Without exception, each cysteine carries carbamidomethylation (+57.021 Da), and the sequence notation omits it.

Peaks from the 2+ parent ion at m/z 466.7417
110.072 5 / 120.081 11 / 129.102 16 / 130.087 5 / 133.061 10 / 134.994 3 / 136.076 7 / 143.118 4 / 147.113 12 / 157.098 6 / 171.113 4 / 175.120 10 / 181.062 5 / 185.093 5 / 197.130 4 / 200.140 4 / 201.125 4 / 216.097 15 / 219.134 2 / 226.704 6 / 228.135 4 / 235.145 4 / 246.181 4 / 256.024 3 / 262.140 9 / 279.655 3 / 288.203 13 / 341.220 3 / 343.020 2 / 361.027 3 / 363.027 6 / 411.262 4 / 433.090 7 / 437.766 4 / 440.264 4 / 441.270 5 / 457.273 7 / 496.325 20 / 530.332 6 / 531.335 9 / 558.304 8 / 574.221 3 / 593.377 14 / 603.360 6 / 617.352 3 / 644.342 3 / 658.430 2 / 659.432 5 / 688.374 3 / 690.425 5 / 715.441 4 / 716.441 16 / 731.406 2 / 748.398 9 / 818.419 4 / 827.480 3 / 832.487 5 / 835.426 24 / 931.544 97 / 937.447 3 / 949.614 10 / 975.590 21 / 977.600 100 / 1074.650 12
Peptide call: PSMEEIVK
Certainty: 90%
Formula: C40H69N9O14S; Calculated monoisotopic mass: 931.4685 Da; Cleavages seen: 6 of 7; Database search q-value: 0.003
Peak labels:
m/z 129.102: y1-H2O
m/z 130.087: y1-NH3
m/z 147.113: y1
m/z 157.098: a2
m/z 185.093: b2
m/z 246.181: y2
m/z 574.221: b5
m/z 617.352: y5
m/z 748.398: y6
m/z 835.426: y7

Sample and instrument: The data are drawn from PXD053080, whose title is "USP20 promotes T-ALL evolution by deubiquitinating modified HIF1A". The specimen is from Homo sapiens. enzyme=trypsin. Instrument of acquisition: Orbitrap Exploris 480. Processing: isotope clusters collapsed and converted to charge 1; other peaks left as measured.